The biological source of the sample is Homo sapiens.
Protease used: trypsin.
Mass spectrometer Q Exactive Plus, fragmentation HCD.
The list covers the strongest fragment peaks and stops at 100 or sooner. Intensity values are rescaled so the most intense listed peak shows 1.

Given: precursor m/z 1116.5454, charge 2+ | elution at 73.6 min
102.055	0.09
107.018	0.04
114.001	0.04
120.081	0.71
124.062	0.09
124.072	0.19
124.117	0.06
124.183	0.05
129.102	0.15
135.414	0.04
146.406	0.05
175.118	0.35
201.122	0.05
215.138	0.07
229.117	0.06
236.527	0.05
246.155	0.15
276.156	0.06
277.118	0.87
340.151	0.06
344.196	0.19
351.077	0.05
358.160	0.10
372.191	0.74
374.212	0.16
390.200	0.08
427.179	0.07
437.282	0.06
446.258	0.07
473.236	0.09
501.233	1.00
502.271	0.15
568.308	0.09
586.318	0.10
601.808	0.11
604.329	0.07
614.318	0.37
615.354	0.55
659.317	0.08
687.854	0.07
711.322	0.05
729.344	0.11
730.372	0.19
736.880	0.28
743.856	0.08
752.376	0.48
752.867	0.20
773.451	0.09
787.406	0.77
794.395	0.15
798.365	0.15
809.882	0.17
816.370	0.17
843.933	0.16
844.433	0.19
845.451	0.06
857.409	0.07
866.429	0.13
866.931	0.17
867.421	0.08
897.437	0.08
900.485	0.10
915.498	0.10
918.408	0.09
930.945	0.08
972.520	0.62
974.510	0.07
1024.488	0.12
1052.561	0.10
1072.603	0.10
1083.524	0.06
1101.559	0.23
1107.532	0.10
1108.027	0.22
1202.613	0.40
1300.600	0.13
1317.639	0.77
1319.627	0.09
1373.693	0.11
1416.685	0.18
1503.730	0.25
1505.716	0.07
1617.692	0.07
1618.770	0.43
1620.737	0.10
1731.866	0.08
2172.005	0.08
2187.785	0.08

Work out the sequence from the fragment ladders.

Precursor at m/z 1116.5454 and 2+, hence neutral mass 2231.076 Da.

The y ladder begins at 19.018 (water plus a proton) and is read from the C-terminus:
y1 175.118: +156.100 = R
y2 246.155: +71.037 = A
y3 374.212: +128.057 = Q
y4 502.271: +128.059 = Q
y5 615.354: +113.083 = L/I
y6 730.372: +115.018 = D
y7 787.406: +57.034 = G
y8 915.498: +128.092 = K
y9 972.520: +57.022 = G
y10 1101.559: +129.039 = E
y11 1202.613: +101.054 = T
y12 1317.639: +115.026 = D
y(n) 1503.730: +186.091 = a gap (could be W, or S + V, in either order)
y(n) 1618.770: +115.040 = D
y(n) 1731.866: +113.096 = L/I
Interval from the last y ion to the full peptide (MH+): 500.22 = a gap (residues unknown)

b-ion series, N-terminus onward, starting at 1.007 (a proton):
b(n) 372.191: +371.184 = a gap (residues unknown)
b(n) 501.233: +129.042 = E
b(n) 614.318: +113.085 = L/I
b(n) 729.344: +115.026 = D
b(n) 816.370: +87.026 = S

Given the precursor mass, the b ion at 816.370 and the y ion at 1317.639 break bonds that are 99.08 apart: V

These steps get as far as <gap 371.184>ELDSVDTEGKGDLQQAR, leaving the gaps open. Read L as L or I.

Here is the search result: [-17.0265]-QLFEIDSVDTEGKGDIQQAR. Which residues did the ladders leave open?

371.184 = [-17.0265]-QLF (calculated 371.185)
Peptide mass: 2231.071 Da (calculated).

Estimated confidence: 99%
Annotated peaks:
175.12: y1
246.16: y2
374.21: y3
502.27: y4
615.35: y5
730.37: y6
787.41: y7
915.50: y8
972.52: y9
1101.56: y10
1202.61: y11
601.81: y11++
1317.64: y12
659.32: y12++
1416.69: y13
1503.73: y14
752.38: y14++
1618.77: y15
809.88: y15++
1731.87: y16
866.43: y16++
930.95: y17++
372.19: b3
501.23: b4
614.32: b5
729.34: b6
816.37: b7
1300.60: y12-NH3
743.86: y14-NH3++
711.32: b6-H2O
798.37: b7-H2O
897.44: b8-H2O
344.20: a3
473.24: a4
586.32: a5
1107.53: precursor-H2O++
1108.03: precursor-NH3++
201.12: ID-CO internal
229.12: ID internal
277.12: FE internal
340.15: EID-H2O internal
358.16: EID internal
390.20: LFE internal
102.06: imm(E)
120.08: imm(F)
866.93: y16++ iso1